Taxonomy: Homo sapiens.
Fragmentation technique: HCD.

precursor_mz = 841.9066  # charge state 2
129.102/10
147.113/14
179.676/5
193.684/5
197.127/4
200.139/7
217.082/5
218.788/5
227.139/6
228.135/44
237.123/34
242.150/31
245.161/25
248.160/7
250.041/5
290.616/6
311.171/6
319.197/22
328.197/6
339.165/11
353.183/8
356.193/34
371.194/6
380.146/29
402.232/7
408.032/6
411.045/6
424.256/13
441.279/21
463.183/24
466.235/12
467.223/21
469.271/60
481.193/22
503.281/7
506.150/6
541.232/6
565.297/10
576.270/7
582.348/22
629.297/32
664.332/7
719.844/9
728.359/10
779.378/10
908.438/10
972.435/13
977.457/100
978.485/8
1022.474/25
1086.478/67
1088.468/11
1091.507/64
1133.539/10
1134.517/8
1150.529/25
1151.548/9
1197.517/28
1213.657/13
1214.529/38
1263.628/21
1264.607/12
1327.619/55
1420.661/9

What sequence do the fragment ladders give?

For precursor m/z 841.9066 and charge 2+: neutral mass 1681.799 Da.

With water plus a proton (19.018) as the starting point, the y ladder from the C-terminus reads:
y1 147.113: +128.095 = K
y2 248.160: +101.047 = T
y3 319.197: +71.037 = A
y4 466.235: +147.038 = M(+15.99)
y5 629.297: +163.062 = Y
y6 728.359: +99.062 = V
y8 972.435: +244.076 = a gap (could be D + E, or M(+15.99) + P, in either order)
y9 1086.478: +114.043 = N
y10 1214.529: +128.051 = Q
y11 1327.619: +113.090 = L/I
Between the last y ion and the whole peptide (MH+): 355.19 = a stretch that the mass alone does not identify

b series, read from the N-terminus, beginning at a proton (1.007):
b? 228.135: +227.128 = a gap (could be A + R, or L/I + N, or Q + V, in either order)
b? 356.193: +128.058 = Q

The steps fix [gap 227.128]QLQN[gap 244.076]VYM[Oxidation]ATK, where a mass stands for residues that they leave open. Read L as L or I.

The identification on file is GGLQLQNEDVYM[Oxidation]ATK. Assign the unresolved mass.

The gap of 227.128 is GGL, calculated 227.127.
The gap of 244.076 is ED, calculated 244.070.
Its calculated mass is 1681.798 Da, and the precursor gives 1681.799.

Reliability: 99%
Peak labels: {"y1-18": 129.102, "y1": 147.113, "a3": 200.139, "b3": 228.135, "y2": 248.160, "y3": 319.197, "a4": 328.197, "b4-17": 339.165, "b4": 356.193, "y4-64": 402.232, "y4": 466.235, "y5-64": 565.297, "y5": 629.297, "y6": 728.359, "y8-64": 908.438, "y8": 972.435, "y9-64": 1022.474, "y9": 1086.478, "y10-17": 1197.517, "y10": 1214.529, "y11-64": 1263.628, "y11": 1327.619}